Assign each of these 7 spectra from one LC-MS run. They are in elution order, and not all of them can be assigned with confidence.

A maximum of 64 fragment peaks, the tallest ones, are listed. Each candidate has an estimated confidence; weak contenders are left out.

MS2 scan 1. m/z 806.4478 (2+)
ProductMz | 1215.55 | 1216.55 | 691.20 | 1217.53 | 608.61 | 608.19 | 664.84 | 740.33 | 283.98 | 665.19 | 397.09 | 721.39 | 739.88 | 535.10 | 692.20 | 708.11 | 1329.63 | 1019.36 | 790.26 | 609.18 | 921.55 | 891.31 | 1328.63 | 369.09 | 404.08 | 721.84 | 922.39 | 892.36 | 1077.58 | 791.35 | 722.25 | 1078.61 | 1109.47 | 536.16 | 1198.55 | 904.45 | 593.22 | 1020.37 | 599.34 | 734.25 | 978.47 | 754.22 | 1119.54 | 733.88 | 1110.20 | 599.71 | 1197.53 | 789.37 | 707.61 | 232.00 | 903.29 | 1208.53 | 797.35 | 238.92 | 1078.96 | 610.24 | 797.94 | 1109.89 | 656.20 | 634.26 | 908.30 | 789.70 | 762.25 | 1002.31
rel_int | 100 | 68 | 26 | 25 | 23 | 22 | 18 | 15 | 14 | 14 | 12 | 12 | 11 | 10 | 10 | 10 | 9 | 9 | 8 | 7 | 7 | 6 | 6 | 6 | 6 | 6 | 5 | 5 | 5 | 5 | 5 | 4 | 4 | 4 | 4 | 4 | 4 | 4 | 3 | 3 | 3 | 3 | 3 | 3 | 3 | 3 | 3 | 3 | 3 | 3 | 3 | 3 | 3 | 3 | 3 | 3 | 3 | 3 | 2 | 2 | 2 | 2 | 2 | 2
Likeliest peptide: AVLLPVQTVGVMGDGR, 99%
Modifications: none; Chemical formula: C70H122N20O21S; Peptide ends: one end was not made by the enzyme
Peak assignments: 232.00 y2 | 283.98 b3 | 369.09 a4 | 397.09 b4 | 404.08 y4 | 535.10 y5 | 536.16 y5 13C | 593.22 b6 | 608.61 y12(2+) | 634.26 y6 | 664.84 y13(2+) | 691.20 y7 | 692.20 y7 13C | 721.39 b7 | 790.26 y8 | 791.35 y8 13C | 797.35 precursor-H2O(2+) | 891.31 y9 | 904.45 b9-NH3 | 921.55 b9 | 978.47 b10 | 1002.31 y10-NH3 | 1019.36 y10 | 1020.37 y10 13C | 1077.58 b11 | 1197.53 y12-H2O | 1198.55 y12-NH3 | 1208.53 b12 | 1215.55 y12 | 1216.55 y12 13C | 1328.63 y13

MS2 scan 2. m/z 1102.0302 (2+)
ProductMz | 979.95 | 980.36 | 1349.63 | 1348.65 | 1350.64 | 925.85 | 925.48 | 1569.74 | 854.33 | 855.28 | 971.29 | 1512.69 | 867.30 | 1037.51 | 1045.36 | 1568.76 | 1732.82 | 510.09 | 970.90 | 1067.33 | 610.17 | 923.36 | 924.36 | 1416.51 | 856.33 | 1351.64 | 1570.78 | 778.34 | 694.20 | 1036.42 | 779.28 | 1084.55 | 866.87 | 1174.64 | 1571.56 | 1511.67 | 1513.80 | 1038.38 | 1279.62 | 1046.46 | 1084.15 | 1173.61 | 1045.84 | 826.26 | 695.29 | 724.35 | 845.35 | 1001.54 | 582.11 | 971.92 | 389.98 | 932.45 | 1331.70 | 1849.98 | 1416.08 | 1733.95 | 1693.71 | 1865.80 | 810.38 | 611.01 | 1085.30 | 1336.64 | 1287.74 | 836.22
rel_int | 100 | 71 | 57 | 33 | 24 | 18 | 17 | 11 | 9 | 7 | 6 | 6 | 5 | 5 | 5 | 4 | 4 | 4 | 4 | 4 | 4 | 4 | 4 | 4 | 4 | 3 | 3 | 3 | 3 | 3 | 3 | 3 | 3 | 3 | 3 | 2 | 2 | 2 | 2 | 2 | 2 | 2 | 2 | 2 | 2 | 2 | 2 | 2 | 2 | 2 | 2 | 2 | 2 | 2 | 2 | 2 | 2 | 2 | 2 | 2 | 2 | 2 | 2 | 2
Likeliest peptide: LMPEYGYPSQIN(deam)DALTAYR, 90%
Modifications: deamidation on N12; Chemical formula: C99H147N23O32S
Peak assignments: 826.26 a7 | 854.33 b7 | 866.87 y15(2+) | 923.36 a8 | 924.36 y8 | 970.90 y17-H2O(2+) | 979.95 y17(2+) | 1036.42 y18-H2O(2+) | 1037.51 y9 | 1038.38 b9 | 1045.36 y18(2+) | 1279.62 b11 | 1349.63 y12 | 1350.64 y12 13C | 1512.69 y13 | 1513.80 y13 13C | 1569.74 y14 | 1570.78 y14 13C | 1693.71 b15 | 1732.82 y15 | 1733.95 y15 13C | 1865.80 b17

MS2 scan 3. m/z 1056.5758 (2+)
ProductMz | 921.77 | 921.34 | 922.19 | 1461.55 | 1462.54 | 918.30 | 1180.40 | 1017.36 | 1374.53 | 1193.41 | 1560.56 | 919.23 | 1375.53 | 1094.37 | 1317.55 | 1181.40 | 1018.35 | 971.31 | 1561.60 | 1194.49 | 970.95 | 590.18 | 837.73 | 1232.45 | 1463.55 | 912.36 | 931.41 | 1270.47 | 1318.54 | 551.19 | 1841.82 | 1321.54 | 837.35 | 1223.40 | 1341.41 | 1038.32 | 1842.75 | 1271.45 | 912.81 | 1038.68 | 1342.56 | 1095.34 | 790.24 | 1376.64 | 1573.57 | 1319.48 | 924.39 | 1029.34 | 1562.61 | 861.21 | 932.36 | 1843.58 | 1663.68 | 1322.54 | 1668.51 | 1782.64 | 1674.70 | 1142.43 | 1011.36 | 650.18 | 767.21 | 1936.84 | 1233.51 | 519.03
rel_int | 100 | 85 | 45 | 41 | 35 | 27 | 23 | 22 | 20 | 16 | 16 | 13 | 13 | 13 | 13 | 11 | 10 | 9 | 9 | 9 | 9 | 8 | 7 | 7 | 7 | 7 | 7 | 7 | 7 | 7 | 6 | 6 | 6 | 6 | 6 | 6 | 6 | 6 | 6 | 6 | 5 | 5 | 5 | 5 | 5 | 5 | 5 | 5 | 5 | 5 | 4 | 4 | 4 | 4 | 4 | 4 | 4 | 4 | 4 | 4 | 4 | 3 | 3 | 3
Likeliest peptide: GLVPALVSGHYVGASIAAC(cam)LR at M+1, 99%
Modifications: carbamidomethylation on C19; Chemical formula: C94H155N27O26S
Peak assignments: 519.03 y4 | 551.19 b6 | 590.18 y5 | 790.24 y7 | 837.35 y16(2+) | 861.21 y8 | 918.30 y9 | 919.23 y9 13C | 921.77 y18(2+) | 931.41 b10 | 932.36 b10 13C | 971.31 y19(2+) | 1017.36 y10 | 1018.35 y10 13C | 1094.37 b11 | 1095.34 b11 13C | 1180.40 y11 | 1181.40 y11 13C | 1193.41 b12 | 1194.49 b12 13C | 1232.45 b13-H2O | 1317.55 y12 | 1318.54 y12 13C | 1321.54 b14 | 1322.54 b14 13C | 1374.53 y13 | 1375.53 y13 13C | 1461.55 y14 | 1462.54 y14 13C | 1560.56 y15 | 1561.60 y15 13C | 1663.68 b18 | 1841.82 y18 | 1842.75 y18 13C | 1936.84 b20

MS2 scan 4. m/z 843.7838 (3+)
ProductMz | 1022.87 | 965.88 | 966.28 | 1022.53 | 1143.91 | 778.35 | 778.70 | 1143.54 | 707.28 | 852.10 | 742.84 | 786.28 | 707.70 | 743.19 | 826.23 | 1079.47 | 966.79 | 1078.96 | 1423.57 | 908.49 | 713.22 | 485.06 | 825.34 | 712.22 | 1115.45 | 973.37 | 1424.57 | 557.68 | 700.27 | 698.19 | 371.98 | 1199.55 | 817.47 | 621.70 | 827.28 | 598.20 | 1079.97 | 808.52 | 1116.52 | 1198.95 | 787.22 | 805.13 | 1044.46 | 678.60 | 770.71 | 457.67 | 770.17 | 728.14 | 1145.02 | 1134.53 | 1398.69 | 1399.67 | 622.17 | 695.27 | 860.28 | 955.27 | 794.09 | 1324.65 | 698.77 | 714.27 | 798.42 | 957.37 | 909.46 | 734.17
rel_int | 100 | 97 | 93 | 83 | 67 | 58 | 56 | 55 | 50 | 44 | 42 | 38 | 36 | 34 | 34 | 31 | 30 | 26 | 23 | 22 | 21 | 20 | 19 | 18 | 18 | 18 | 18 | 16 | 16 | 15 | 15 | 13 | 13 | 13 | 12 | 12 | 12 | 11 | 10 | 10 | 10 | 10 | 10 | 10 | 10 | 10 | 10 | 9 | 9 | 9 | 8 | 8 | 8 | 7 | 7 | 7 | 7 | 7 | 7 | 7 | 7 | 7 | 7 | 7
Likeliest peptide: LEEIIDIFAAGNGASIKPGTQIDR at M+1, 99%
Modifications: none; Chemical formula: C111H182N30O37
Peak assignments: 371.98 b3 | 457.67 y8(2+) | 485.06 b4 | 557.68 y10(2+) | 598.20 b5 | 621.70 y12(2+) | 678.60 y13(2+) | 695.27 b6-H2O | 707.28 y14(2+) | 713.22 b6 | 714.27 b6 13C | 742.84 y15(2+) | 778.35 y16(2+) | 786.28 y7 | 787.22 y7 13C | 798.42 a7 | 826.23 b7 | 827.28 b7 13C | 852.10 y17(2+) | 908.49 y18(2+) | 955.27 b8-H2O | 965.88 y19(2+) | 973.37 b8 | 1022.87 y20(2+) | 1044.46 b9 | 1079.47 y21(2+) | 1115.45 b10 | 1116.52 b10 13C | 1134.53 y22-H2O(2+) | 1143.91 y22(2+) | 1198.95 y23-H2O(2+)

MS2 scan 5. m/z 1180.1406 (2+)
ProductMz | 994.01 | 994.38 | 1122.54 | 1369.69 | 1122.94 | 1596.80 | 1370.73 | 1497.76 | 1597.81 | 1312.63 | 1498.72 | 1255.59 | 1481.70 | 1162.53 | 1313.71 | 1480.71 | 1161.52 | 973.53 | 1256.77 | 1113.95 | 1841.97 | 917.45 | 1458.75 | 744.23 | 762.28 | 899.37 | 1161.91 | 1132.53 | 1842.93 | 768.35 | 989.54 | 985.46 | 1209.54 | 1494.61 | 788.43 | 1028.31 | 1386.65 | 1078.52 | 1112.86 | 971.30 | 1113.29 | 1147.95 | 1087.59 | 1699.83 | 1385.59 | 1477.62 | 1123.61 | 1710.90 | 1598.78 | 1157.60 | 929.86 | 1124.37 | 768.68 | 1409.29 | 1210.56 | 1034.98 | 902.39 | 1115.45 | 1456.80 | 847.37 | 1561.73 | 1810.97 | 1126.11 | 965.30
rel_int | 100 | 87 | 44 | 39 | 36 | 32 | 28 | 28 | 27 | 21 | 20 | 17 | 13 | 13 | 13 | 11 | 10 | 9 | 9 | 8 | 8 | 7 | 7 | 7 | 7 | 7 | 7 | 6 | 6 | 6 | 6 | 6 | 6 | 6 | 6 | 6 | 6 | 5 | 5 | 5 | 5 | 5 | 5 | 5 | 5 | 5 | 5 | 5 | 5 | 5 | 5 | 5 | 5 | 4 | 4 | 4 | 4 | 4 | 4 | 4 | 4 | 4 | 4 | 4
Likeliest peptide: YGLDVTIVQGGPNAANSALLISGK at M+1, 90%
Modifications: none; Chemical formula: C104H172N28O34
Peak assignments: 762.28 b7 | 788.43 y8 | 902.39 y9 | 973.53 y10 | 989.54 b9 | 1255.59 y13 | 1256.77 y13 13C | 1312.63 y14 | 1313.71 y14 13C | 1369.69 y15 | 1370.73 y15 13C | 1385.59 b14 | 1456.80 b15 | 1480.71 y16-NH3 | 1497.76 y16 | 1498.72 y16 13C | 1596.80 y17 | 1597.81 y17 13C | 1710.90 b18-H2O | 1810.97 y19 | 1841.97 b19 | 1842.93 b19 13C

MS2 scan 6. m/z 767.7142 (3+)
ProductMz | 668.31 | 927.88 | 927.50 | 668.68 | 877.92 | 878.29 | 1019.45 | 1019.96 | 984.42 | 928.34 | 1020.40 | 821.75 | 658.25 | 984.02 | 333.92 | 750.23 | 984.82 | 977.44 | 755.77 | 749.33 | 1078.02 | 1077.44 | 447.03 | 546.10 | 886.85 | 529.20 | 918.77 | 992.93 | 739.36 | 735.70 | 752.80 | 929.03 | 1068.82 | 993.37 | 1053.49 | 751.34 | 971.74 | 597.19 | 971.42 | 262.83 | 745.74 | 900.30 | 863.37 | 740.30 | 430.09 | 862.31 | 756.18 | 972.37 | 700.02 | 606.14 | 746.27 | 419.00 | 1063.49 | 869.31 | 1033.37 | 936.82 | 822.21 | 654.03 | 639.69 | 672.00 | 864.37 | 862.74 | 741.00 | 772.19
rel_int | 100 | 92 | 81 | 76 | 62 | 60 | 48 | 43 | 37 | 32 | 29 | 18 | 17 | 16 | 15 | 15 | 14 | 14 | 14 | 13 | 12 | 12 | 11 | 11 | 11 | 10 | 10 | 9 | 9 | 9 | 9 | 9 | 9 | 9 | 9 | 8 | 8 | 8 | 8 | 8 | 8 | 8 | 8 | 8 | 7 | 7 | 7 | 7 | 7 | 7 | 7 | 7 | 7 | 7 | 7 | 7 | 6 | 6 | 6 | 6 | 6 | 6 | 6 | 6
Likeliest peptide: DM(ox)AIVGNIGHFDNEIEVAALR at M+1, 98%
Modifications: oxidation on M2; Chemical formula: C99H158N28O33S
Peak assignments: 262.83 b2 | 333.92 b3 | 430.09 y4 | 447.03 b4 | 529.20 y5 | 546.10 b5 | 658.25 y6 | 735.70 y13(2+) | 756.18 b14-H2O(2+) | 821.75 b15(2+) | 877.92 y16(2+) | 886.85 b16(2+) | 900.30 y8 | 927.88 y17(2+) | 971.74 b18(2+) | 984.42 y18(2+) | 1019.45 y19(2+) | 1063.49 b20(2+)

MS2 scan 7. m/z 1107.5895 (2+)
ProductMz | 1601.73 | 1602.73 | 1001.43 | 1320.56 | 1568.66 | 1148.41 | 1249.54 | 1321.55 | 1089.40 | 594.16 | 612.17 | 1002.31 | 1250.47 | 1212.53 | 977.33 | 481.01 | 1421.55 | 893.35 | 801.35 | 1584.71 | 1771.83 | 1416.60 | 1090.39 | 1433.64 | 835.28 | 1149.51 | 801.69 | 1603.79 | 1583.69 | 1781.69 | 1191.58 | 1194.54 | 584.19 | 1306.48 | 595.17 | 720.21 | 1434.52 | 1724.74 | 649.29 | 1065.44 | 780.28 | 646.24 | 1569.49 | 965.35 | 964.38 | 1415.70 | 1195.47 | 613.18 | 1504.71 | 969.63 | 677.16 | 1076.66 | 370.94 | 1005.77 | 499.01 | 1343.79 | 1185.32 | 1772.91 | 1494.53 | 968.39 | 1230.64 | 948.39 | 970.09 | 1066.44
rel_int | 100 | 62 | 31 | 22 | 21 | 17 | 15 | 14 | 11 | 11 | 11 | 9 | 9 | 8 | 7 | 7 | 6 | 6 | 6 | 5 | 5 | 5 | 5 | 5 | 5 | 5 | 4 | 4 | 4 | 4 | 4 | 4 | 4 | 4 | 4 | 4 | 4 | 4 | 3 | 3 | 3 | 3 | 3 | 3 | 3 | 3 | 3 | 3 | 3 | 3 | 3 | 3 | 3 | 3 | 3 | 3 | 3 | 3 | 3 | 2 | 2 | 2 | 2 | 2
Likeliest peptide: EAAGLGIPALATFPNIEMELR at M+1, 65%; EAAGLGIPAIATFPNIEMELR at M+1, 35%
Mass alone cannot separate the I and L versions.
Peak assignments, taking the likeliest candidate: 499.01 b6 | 584.19 a7 | 594.16 b7-H2O | 612.17 b7 | 613.18 b7 13C | 677.16 y5 | 780.28 b9 | 801.35 y14(2+) | 893.35 b10 | 964.38 b11 | 1001.43 y8 | 1002.31 y8 13C | 1065.44 b12 | 1066.44 b12 13C | 1148.41 y9 | 1149.51 y9 13C | 1194.54 b13-H2O | 1195.47 b13-H2O 13C | 1212.53 b13 | 1249.54 y10 | 1250.47 y10 13C | 1320.56 y11 | 1321.55 y11 13C | 1415.70 y12-H2O | 1416.60 y12-NH3 | 1433.64 y12 | 1434.52 y12 13C | 1504.71 y13 | 1583.69 y14-H2O | 1584.71 y14-NH3 | 1601.73 y14 | 1602.73 y14 13C | 1771.83 y16 | 1772.91 y16 13C

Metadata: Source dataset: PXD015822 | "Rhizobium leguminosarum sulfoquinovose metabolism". Source organism: Rhizobium cf. leguminosarum. Whole-cell lysates in SDS buffer, acetone precipitation, urea/thiourea resuspension, TCEP reduction, chloroacetamide alkylation, overnight trypsin digestion, C18 StageTip cleanup; label-free DDA on LTQ Orbitrap Elite. Experimental condition: material: whole cell lysate; treatment: sulfoquinovose. The digest was prepared with trypsin. Precursors were fragmented using CID; instrument: LTQ Orbitrap Elite. Fragment m/z values are accurate only to about 0.5.